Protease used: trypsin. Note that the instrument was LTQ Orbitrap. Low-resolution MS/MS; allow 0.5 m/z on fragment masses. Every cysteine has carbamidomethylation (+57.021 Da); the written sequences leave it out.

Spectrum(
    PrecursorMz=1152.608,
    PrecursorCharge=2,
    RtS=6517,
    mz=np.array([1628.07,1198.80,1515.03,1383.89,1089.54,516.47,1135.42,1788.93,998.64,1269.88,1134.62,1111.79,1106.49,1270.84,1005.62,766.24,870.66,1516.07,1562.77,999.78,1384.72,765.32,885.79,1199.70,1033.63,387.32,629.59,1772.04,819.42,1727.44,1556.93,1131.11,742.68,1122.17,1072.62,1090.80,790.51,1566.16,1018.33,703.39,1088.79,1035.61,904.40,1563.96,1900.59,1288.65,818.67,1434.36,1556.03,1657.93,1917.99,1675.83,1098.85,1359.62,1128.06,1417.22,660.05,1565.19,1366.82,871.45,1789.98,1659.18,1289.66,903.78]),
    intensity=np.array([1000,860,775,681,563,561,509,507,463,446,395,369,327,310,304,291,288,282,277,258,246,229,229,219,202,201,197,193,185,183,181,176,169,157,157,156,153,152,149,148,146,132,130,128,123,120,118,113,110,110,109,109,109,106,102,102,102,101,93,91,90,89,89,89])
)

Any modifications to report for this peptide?
No, none.

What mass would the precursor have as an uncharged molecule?
From (m/z − 1.00728) × 2 we get 2303.201 Da.

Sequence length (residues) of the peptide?
It contains 20 residues.

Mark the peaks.
1628.07 → y14
1198.80 → y10
1515.03 → y13
1383.89 → y12
1089.54 → b10-17
516.47 → y4
1788.93 → b16
998.64 → y8
1269.88 → y11
1111.79 → y9
1106.49 → b10
1270.84 → y11 iso1
870.66 → y7
1516.07 → y13 iso1
1562.77 → b14
999.78 → y8 iso1
1384.72 → y12 iso1
1199.70 → y10 iso1
387.32 → y3
629.59 → y5
1772.04 → b16-17
742.68 → y6
790.51 → b7
1018.33 → b9-17
1035.61 → b9
904.40 → b8-17
1563.96 → b14 iso1
1288.65 → b12-18
1657.93 → b15-18
1917.99 → b17
1675.83 → b15
1366.82 → y12-17
1789.98 → b16 iso1

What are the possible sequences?
GYDNQVIMNASLQQLIEVLR, 0.99

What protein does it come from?
Acetyl-CoA carboxylase (ACC1, Q00955), residues 815 to 834.

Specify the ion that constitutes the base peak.
m/z 1628.07 is y14: the last 14 residues (IMNASLQQLIEVLR), charge 1+.

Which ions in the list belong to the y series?
y3, y4, y5, y6, y7, y8, y9, y10, y11, y12, y13 and y14.

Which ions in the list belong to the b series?
b7, b9, b10, b14, b15, b16 and b17.